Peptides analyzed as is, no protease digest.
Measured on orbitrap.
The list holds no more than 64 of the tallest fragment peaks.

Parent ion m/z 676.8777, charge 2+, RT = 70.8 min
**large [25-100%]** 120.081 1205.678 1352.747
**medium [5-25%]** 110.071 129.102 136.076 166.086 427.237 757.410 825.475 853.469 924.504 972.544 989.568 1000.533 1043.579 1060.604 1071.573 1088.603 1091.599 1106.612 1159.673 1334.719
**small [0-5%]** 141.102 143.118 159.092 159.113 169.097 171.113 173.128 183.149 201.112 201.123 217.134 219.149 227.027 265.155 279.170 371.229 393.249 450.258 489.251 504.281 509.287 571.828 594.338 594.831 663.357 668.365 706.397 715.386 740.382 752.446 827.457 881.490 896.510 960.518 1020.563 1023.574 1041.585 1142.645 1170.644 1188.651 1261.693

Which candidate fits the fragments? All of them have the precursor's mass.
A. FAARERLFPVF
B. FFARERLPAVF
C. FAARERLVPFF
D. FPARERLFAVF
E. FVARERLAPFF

D.

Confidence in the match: very strong
Annotated peaks:
  120.081 imm(F)
  141.102 internal PA-28
  143.118 internal AV-28
  166.086 y1
  169.097 internal PA
  171.113 internal AV
  217.134 a2
  265.155 y2
  427.237 b7-17^2
  509.287 b8^2
  594.338 b10^2
  594.831 y10-17^2
  668.365 parent-17^2
  740.382 b6-17
  752.446 y6
  757.410 b6
  853.469 b7-17
  881.490 y7
  1000.533 b8-17
  1020.563 y8-17
  1060.604 a9
  1071.573 b9-17
  1088.603 b9
  1091.599 y9-17
  1170.644 b10-17
  1188.651 y10-17
  1205.678 y10
  1352.747 parent